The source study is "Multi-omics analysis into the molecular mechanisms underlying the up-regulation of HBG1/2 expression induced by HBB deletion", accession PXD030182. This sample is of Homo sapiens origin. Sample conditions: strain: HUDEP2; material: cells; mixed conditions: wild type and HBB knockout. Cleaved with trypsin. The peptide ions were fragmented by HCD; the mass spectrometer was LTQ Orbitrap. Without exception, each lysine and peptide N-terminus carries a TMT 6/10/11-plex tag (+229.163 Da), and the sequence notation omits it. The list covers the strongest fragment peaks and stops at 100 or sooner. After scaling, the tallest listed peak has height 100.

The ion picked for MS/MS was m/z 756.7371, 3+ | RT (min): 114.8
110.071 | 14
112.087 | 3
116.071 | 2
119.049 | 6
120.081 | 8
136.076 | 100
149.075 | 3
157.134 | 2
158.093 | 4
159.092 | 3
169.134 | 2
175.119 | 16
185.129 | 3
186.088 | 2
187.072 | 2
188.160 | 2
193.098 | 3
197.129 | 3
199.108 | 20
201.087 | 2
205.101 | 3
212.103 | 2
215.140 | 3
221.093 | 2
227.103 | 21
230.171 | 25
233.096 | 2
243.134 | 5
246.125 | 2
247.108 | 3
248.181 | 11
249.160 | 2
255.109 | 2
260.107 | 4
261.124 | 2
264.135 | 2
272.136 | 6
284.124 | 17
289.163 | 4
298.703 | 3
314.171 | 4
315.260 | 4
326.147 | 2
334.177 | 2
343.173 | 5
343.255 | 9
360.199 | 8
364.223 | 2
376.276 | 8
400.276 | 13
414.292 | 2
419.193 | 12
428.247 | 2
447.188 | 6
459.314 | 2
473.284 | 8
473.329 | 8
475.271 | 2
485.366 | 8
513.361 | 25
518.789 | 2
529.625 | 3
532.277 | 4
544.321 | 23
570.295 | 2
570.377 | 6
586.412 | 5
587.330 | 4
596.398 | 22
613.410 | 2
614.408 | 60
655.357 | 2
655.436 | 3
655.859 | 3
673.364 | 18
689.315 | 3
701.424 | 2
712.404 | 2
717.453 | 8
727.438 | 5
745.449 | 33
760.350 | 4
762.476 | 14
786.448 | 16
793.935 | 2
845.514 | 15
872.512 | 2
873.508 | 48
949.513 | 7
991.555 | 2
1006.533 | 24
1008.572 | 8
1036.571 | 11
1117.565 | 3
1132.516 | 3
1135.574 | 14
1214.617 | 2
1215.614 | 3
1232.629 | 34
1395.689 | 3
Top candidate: LGLTMQYPEGYLEALANR [99%]
Modified residues: only the fixed ones
Elemental formula: C99[13C]4H163N24[15N]O30S
Monoisotopic mass: 2267.1823 Da
Explained intensity: 81%
Bonds covered: 17 of 17
Protein's organism: Homo sapiens
Precursor neutral mass: 2267.189 Da
Stretches of unproven order: none
Peak assignments: 136.08 is Y immonium, 614.41 is b4, 873.51 is b6, 1232.63 is y11, 745.45 is b5, 513.36 is b3, 230.17 is tag ion, 1006.53 is y9, 544.32 is y5, 596.40 is b4-H2O, 227.10 is internal PE, 199.11 is internal PE-CO, 673.36 is y6, 284.12 is internal PEG, 175.12 is y1, 786.45 is y7, 845.51 is a6, 1135.57 is y10, 400.28 is b2, 1036.57 is b7, 343.26 is b1, 485.37 is a3, 360.20 is y3, 473.28 is y4, 1008.57 is a7, 717.45 is a5, 949.51 is y8, 447.19 is internal YPEG, 272.14 is y2-NH3, 727.44 is b5-H2O, 243.13 is internal LE, 586.41 is a4, 343.17 is y3-NH3, 260.11 is internal MQ, 314.17 is internal LEA, 315.26 is a1, 289.16 is y2, 158.09 is y1-NH3, 1117.57 is y10-H2O, 215.14 is internal LT, 193.10 is internal GY-CO, 112.09 is R-NH3 immonium, 185.13 is internal AL, 1395.69 is y12, 205.10 is internal TM-CO, 197.13 is internal LT-H2O, 689.32 is internal PEGYLE, 221.09 is internal GY, 261.12 is internal YP, 187.07 is internal EG, 157.13 is internal AL-CO, 655.36 is y6-H2O, 186.09 is internal AN, 334.18 is internal GYL, 233.10 is internal TM, 201.09 is internal EA, 1214.62 is y11-H2O